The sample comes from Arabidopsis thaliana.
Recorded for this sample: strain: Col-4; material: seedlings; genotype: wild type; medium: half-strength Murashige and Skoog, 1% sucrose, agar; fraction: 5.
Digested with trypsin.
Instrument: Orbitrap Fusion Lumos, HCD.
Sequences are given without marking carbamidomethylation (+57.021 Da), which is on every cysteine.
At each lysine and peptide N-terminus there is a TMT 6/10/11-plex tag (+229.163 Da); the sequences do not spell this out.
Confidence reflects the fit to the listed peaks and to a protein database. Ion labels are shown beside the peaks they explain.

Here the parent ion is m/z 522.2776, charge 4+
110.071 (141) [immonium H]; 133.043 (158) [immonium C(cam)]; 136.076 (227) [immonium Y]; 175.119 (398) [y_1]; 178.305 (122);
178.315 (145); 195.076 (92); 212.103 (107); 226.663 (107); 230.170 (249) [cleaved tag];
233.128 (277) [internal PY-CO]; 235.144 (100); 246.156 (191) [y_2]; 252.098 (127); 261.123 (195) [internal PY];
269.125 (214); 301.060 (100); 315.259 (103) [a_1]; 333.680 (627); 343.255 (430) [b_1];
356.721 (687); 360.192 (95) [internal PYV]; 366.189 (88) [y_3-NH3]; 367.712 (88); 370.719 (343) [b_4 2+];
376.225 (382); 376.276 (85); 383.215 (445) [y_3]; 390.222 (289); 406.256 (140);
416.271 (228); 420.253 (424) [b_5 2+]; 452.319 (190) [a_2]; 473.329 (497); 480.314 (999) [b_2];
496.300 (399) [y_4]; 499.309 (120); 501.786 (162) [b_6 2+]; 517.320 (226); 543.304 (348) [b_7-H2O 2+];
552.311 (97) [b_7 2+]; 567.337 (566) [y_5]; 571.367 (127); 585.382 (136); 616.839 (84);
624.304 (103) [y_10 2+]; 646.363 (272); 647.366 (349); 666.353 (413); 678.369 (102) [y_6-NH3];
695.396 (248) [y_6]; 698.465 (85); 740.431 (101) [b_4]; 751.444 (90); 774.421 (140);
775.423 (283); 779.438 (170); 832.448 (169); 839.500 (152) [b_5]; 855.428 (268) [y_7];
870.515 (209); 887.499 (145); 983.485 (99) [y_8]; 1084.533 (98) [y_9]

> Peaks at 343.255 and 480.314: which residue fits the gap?
The match is histidine (H): gap 137.059, residue mass 137.059.

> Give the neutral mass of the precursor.
2085.081 Da; that is (m/z − 1.00728) times 4.

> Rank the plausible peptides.
LHPYVYTQCQAIHAR
Match probability: 99%